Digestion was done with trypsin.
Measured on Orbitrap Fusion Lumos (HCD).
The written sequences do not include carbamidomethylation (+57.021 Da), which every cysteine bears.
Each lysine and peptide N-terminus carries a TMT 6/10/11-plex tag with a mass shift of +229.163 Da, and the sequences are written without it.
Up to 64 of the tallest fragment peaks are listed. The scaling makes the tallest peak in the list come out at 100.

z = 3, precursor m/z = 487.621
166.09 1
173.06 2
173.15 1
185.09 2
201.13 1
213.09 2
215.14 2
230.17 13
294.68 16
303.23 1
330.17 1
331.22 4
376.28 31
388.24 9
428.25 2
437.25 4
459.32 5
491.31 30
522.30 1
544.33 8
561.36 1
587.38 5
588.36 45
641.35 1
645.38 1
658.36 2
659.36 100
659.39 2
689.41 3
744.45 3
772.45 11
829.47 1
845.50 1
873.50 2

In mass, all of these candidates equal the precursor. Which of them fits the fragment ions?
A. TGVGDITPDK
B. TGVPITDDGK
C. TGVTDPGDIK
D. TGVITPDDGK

The peptide is TGVGDITPDK (A). Per candidate, the matched b and y ions number 11 for A, 3 for B, 6 for C and 3 for D.

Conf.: almost certain, 99%
Explained peaks: 173.06 int GD; 185.09 int PD-28; 213.09 int PD; 215.14 int IT; 230.17 tag ion; 294.68 y3(2+); 303.23 a1; 330.17 int DIT; 331.22 b1; 376.28 y1; 388.24 b2; 459.32 a3; 491.31 y2; 544.33 b4; 588.36 y3; 641.35 b5-18; 659.36 b5; 689.41 y4; 744.45 a6; 772.45 b6; 845.50 a7; 873.50 b7